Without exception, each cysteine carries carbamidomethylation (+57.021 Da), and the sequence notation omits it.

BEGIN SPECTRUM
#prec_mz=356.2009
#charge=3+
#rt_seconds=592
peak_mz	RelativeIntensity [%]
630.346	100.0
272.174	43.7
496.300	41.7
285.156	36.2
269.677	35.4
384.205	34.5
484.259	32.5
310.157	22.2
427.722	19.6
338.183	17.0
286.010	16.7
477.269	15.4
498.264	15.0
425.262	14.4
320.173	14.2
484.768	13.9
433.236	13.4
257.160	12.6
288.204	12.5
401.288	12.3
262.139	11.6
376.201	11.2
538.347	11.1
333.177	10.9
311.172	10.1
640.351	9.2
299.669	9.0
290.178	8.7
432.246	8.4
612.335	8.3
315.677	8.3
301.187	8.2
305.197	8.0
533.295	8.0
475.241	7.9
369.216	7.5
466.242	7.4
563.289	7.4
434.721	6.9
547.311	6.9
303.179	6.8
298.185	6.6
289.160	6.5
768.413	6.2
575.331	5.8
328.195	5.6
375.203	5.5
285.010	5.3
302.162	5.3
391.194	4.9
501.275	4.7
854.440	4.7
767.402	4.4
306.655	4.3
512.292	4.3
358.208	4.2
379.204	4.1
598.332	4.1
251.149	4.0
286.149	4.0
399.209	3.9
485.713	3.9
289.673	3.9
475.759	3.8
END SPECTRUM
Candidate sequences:
- VLSHPTVADK (prob. 99%)
Formula: C47H79N13O15
Calculated monoisotopic mass: 1065.5819 Da
Mass error: -0.9 ppm
Protein: Phosphoribosylformylglycinamidine synthase (purL, Q1D9V4)
Residues: 642-651
Precursor neutral mass: 1065.581 Da
Order not shown by the fragments: D9-K10
Fragment ions:
262.139 y2
315.677 y6^2
320.173 internal-LSH-18
333.177 y3
338.183 internal-LSH
369.216 internal-PTVA
375.203 y7-18^2
384.205 y7^2
427.722 y8^2
432.246 y4
475.759 y9-17^2
484.259 y9^2
533.295 y5
612.335 y6-18
630.346 y6
767.402 y7
854.440 y8

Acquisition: Source species: Myxococcus xanthus. Digestion enzyme: trypsin. Spectra from Orbitrap Exploris 480, fragmentation method HCD.